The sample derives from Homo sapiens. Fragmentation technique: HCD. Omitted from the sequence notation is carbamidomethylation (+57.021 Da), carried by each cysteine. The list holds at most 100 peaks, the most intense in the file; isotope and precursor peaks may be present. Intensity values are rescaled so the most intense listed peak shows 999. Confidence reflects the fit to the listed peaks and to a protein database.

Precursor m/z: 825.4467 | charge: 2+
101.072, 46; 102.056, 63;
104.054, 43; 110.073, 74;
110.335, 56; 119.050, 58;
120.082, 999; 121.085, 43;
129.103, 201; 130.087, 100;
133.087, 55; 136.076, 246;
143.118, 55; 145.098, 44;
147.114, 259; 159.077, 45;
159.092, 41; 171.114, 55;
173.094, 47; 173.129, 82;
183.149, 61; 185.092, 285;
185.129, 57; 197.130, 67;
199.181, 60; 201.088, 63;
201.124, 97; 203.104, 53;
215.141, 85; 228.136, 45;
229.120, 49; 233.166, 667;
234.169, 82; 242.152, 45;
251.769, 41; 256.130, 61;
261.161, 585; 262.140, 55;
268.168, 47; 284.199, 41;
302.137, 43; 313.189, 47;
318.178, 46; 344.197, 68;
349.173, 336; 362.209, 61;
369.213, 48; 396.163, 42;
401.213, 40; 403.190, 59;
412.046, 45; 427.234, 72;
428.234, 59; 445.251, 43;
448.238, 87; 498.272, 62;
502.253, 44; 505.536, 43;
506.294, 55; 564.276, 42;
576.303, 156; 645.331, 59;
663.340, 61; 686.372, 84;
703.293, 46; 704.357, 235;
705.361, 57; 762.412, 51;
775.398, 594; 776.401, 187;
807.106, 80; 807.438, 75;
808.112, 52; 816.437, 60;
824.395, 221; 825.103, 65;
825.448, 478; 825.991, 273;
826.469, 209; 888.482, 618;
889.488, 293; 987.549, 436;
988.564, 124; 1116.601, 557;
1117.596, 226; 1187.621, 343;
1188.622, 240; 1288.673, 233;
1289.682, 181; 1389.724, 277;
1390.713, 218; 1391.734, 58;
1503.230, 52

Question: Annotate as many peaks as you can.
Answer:
- Imm-Q, 101.07
- Imm-E, 102.06
- Imm-F, 120.08
- Imm-F M+1, 121.09
- y1-18, 129.10
- y1-17, 130.09
- int TA-28, 145.10
- y1, 147.11
- int TA, 173.09
- int TT-18, 185.09
- int IA, 185.13
- int LT-18, 197.13
- int AE, 201.09
- int EV-28, 201.12
- int TT, 203.10
- int LT, 215.14
- int QV, 228.14
- int EV, 229.12
- a2, 233.17
- a2 M+1, 234.17
- b2, 261.16
- y2, 262.14
- int VIA, 284.20
- int TAE, 302.14
- int IAQ, 313.19
- b3-18, 344.20
- y3, 349.17
- b3, 362.21
- int AQQV, 427.23
- b4-18, 445.25
- y4, 448.24
- y5, 576.30
- b6-18, 645.33
- b6, 663.34
- y13-18(2+), 686.37
- y6, 704.36
- y6 M+1, 705.36
- b7, 762.41
- y7, 775.40
- y7 M+1, 776.40
- p-18(2+), 816.44
- p(2+), 825.45
- y8, 888.48
- y8 M+1, 889.49
- y9, 987.55
- y10, 1116.60
- y10 M+1, 1117.60
- y11, 1187.62
- y11 M+1, 1188.62
- y12, 1288.67
- y12 M+1, 1289.68
- y13, 1389.72

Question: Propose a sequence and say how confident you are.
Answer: FLTTAEVIAQQVSDK
Reliability: very strong, 99%